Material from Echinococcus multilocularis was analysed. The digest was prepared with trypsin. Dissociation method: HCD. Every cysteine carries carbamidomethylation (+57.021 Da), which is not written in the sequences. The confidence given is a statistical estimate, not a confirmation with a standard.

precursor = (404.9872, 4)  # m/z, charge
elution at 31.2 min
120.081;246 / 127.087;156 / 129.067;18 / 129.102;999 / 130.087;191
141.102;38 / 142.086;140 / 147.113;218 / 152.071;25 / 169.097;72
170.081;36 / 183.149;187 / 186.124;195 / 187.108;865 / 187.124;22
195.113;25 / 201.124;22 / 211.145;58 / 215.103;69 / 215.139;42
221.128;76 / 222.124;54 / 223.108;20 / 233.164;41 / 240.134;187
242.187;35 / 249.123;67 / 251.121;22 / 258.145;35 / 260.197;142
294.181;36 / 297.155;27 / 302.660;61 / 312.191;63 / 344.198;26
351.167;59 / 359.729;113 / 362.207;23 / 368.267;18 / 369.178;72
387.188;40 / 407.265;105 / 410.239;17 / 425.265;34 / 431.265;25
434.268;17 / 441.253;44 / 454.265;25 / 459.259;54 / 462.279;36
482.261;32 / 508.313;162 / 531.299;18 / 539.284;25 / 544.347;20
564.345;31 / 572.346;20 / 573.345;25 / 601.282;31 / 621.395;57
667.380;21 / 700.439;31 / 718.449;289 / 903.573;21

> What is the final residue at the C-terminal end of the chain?
Lysine, written K.

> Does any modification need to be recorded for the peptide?
None to report.

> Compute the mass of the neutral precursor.
1615.920 Da, from (m/z − 1.00728) × 4.

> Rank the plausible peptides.
DVEKELGKPITFLK (secure)

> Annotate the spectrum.
immonium F 120.081
y1-H2O+ 129.102
y1-NH3+ 130.087
y1+ 147.113
internal-PI-CO 183.149
internal-GK 186.124
a2+ 187.108
internal-PI 211.145
b2+ 215.103
internal-IT 215.139
internal-TF-CO 221.128
internal-EK-H2O 240.134
y2-H2O+ 242.187
internal-TF 249.123
internal-EK 258.145
y2+ 260.197
internal-PIT-H2O 294.181
internal-PIT 312.191
internal-ITF-H2O 344.198
y6++ 359.729
internal-ITF 362.207
internal-EKE-H2O 369.178
internal-EKE 387.188
y3+ 407.265
y11+++ 425.265
internal-PITF 459.259
y4+ 508.313
y10-H2O++ 564.345
internal-PITFL 572.346
y10++ 573.345
b5+ 601.282
y5+ 621.395
y6-H2O+ 700.439
y6+ 718.449
y8+ 903.573

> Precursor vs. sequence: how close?
The calculated m/z equals 404.9869; accordingly, the error equals +0.7 ppm.

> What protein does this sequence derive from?
Phosphoglycerate kinase (EmuJ_001043100, A0A068YDR2), residues 82 to 95.

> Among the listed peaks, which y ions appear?
y1, y2, y3, y4, y5, y6, y8, y10 and y11.

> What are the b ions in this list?
b2 and b5.